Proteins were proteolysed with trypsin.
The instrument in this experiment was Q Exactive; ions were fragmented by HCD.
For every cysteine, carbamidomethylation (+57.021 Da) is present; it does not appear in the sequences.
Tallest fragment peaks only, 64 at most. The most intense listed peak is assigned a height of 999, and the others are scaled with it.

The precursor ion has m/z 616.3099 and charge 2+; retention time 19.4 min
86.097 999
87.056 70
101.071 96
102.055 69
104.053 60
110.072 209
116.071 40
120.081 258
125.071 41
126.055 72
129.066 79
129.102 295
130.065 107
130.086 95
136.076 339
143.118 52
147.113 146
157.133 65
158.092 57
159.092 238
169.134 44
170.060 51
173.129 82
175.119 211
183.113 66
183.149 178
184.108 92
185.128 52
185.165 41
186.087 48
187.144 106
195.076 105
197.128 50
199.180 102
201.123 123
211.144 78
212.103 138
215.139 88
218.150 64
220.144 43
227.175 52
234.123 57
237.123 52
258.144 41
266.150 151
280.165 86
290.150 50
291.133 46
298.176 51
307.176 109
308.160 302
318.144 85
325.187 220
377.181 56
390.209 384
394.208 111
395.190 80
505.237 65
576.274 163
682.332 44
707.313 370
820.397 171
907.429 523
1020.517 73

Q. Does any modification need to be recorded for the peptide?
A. No, there is none to report.

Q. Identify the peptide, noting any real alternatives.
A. NPISIMADSGAR [99%]

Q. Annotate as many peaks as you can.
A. immonium L/I (86.097), a1 (87.056), GA-CO internal (101.071), immonium M (104.053), GA internal (129.066), y1-NH3 (158.092), IS-CO internal (173.129), y1 (175.119), IS-H2O internal (183.113), PI-CO internal (183.149), a2 (184.108), b2-NH3 (195.076), IS internal (201.123), PI internal (211.144), b2 (212.103), PIS-H2O internal (280.165), PIS internal (298.176), b3-H2O (307.176), b3-NH3 (308.160), b3 (325.187), y4 (390.209), b4-H2O (394.208), b4-NH3 (395.190), y5 (505.237), y6 (576.274), y7 (707.313), y8 (820.397), y9 (907.429), y10 (1020.517)

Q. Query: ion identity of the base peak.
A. m/z 86.097 is identified as immonium L/I, representing the immonium ion of leucine or isoleucine.

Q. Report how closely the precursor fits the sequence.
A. Since the calculated m/z is 616.3086, the error works out to +2.1 ppm.

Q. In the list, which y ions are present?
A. y1, y4, y5, y6, y7, y8, y9 and y10.